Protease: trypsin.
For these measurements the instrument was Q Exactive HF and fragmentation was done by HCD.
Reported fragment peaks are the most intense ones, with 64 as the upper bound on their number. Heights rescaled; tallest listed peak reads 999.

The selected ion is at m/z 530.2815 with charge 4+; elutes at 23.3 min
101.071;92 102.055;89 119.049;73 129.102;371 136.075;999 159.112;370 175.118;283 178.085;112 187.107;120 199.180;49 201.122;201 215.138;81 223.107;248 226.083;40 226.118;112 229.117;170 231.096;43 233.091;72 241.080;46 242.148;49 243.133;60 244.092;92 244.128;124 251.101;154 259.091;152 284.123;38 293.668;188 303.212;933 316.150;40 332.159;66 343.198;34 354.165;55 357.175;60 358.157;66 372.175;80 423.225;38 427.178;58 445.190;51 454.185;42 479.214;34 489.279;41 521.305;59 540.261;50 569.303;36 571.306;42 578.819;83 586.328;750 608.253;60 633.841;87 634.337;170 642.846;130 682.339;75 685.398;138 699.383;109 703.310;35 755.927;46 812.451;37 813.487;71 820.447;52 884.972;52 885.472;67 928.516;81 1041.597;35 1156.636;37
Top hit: YSVEELIQDLDKVPADKR
Match confidence: firm, 99%
Also possible: nothing close
Modified residues: none
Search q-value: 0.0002
Precursor neutral mass: 2117.097 Da
Residues the ladder does not order: Y1-S2, A15-D16
Annotation: y1 at 175.12, y2 at 303.21, y4 at 489.28, y5 at 586.33, y5(2+) at 293.67, y6 at 685.40, y6(2+) at 343.20, y7 at 813.49, y8 at 928.52, y9 at 1041.60, y9(2+) at 521.31, y10 at 1156.64, y10(2+) at 578.82, y11(2+) at 642.85, y12(2+) at 699.38, y13(2+) at 755.93, y14(2+) at 820.45, y15(2+) at 884.97, b2 at 251.10, b4 at 479.21, b5 at 608.25, y5-NH3 at 569.30, y11-H2O(2+) at 633.84, y11-NH3(2+) at 634.34, b2-H2O at 233.09, b3-H2O at 332.16, a2 at 223.11, int SV-CO at 159.11, int SV at 187.11, int VE-CO at 201.12, int EL-CO at 215.14, int VE at 229.12, int EE-CO at 231.10, int EE-H2O at 241.08, int IQ at 242.15, int EL at 243.13, int QD at 244.09, int DK at 244.13, int EE at 259.09, int PAD at 284.12, int SVE at 316.15, int EEL-H2O at 354.17, int IQD at 357.18, int VEE at 358.16, int EEL at 372.18, int SVEE at 445.19, imm Q at 101.07, imm E at 102.06, imm Y at 136.08, y15(2+) 13C at 885.47